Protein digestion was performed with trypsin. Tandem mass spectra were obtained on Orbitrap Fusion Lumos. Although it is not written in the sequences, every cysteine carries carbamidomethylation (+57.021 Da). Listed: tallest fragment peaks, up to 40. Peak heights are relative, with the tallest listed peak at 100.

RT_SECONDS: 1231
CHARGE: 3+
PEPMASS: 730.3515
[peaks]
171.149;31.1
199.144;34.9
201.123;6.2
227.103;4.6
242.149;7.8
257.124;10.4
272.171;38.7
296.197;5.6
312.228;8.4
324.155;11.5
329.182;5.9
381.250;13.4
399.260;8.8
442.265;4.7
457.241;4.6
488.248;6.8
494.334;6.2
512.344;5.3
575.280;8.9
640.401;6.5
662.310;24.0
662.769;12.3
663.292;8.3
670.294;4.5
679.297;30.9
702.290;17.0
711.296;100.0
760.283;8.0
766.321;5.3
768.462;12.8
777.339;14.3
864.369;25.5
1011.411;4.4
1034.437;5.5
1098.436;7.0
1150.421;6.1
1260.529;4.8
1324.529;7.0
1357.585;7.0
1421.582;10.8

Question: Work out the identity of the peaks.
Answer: 272.171 y2 +PR, 488.248 y4 +SE, 575.280 y5 +S, 662.310 y6 +S, 777.339 y7 +D, 864.369 y8 +S, 1011.411 y9 +M(ox), 1098.436 y10 +S, 1324.529 y12 +PE, 662.769 y12++, 1421.582 y13 +P, 711.296 y13++, 199.144 b2 +VV, 312.228 b3 +L, 399.260 b4 +S, 512.344 b5 +L, 640.401 b6 +Q, 768.462 b7 +Q, 1034.437 y10-CH4SO, 1260.529 y12-CH4SO, 1357.585 y13-CH4SO, 679.297 y13-CH4SO++, 702.290 y13-H2O++, 766.321 y14-H2O++, 381.250 b4-H2O, 494.334 b5-H2O, 171.149 a2, 201.123 internal LS, 227.103 internal PE, 242.149 internal LQ, 257.124 internal QQ, 324.155 internal PPE, 329.182 internal SLQ, 442.265 internal LSLQ, 457.241 internal SLQQ

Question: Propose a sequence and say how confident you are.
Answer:
  VVLSLQQPPESM(ox)SDSSSEPR | confident, 99%

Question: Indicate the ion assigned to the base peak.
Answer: Assignment for m/z 711.296: y13++, i.e. the last 13 residues (PPESMSDSSSEPR), charge 2+.

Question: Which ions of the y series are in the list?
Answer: y2, y4, y5, y6, y7, y8, y9, y10, y12 and y13.

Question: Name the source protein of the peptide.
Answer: Nuclear pore complex protein Nup98-Nup96 (nup98l.L, A0A8J1MAR3), residues 1735 to 1754 (not unique: other genes encoding it, 1).